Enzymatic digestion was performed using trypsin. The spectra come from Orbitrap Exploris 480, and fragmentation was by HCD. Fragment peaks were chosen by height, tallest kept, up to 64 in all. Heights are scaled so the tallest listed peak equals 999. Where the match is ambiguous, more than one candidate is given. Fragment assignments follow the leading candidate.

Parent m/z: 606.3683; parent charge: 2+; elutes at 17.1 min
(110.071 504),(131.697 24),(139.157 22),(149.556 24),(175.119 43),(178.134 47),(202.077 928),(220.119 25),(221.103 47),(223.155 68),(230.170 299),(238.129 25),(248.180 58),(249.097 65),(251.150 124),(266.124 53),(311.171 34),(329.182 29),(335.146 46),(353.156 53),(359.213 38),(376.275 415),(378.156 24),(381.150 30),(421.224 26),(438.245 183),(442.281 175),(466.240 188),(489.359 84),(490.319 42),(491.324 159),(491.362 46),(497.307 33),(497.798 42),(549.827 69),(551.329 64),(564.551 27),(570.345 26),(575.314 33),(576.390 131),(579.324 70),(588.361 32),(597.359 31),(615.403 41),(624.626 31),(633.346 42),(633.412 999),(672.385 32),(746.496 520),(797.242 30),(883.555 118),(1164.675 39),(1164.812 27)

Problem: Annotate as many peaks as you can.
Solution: 110.07 [imm(H)] | 223.16 [internal-HL-CO] | 230.17 [tag ion] | 238.13 [internal-QH-CO] | 251.15 [internal-HL] | 266.12 [internal-QH] | 311.17 [b3-H2O] | 329.18 [b3] | 335.15 [internal-SQH-H2O] | 353.16 [internal-SQH] | 376.28 [y1] | 438.25 [a4] | 442.28 [y6++] | 466.24 [b4] | 489.36 [y2] | 497.31 [y7-H2O++] | 497.80 [y7-NH3++] | 549.83 [y8++] | 551.33 [a5] | 576.39 [y3] | 579.32 [b5] | 597.36 [parent-H2O++] | 615.40 [y4-H2O] | 633.41 [y4] | 746.50 [y5] | 883.56 [y6]

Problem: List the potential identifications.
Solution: LSQHLGSIK(tmt)
Probability: 0.99
Alternative assignments: -